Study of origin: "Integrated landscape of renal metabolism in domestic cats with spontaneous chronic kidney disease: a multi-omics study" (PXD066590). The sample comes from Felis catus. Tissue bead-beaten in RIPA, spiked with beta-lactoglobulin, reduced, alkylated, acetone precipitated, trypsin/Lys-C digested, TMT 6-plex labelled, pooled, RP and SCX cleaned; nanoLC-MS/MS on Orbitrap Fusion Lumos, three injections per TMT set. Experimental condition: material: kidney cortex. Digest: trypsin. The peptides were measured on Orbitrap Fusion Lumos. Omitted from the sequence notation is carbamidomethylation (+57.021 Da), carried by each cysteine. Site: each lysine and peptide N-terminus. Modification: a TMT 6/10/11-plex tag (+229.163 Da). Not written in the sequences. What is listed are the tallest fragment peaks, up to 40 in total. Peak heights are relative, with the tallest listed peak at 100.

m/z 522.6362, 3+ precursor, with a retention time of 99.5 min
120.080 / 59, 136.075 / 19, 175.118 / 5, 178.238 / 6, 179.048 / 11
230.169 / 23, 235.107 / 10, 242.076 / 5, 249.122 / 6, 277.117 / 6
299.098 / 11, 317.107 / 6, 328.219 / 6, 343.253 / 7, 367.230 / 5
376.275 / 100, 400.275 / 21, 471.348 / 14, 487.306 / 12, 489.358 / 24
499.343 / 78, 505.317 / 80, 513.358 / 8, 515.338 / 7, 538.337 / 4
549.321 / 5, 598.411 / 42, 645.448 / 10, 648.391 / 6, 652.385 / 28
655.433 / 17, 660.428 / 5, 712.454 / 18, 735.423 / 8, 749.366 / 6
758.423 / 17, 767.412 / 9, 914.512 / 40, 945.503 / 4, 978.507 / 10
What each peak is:
376.275  y(1) +K
505.317  y(2) +E
652.385  y(3) +F
767.412  y(4) +D
343.253  b(1) +I
400.275  b(2) +G
499.343  b(3) +V
598.411  b(4) +V
655.433  b(5) +G
712.454  b(6) +G
914.512  b(8) +SD
487.306  y(2)-H2O
471.348  a(3)
249.122  int. FE-CO
277.117  int. FE
317.107  int. GGSD
120.080  immonium F
230.169  cleaved tag
Proposed peptides: {"IGVVGGSDFEK": "99%"}
Modifications: only the fixed ones
Molecular formula: C65[13C]8H118N14[15N]2O21
Theoretical neutral mass: 1564.8867 Da
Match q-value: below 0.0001
From protein: Phosphomannomutase (PMM2, A0ABI7WPV6)
Protein positions: 41-51
Species: Felis catus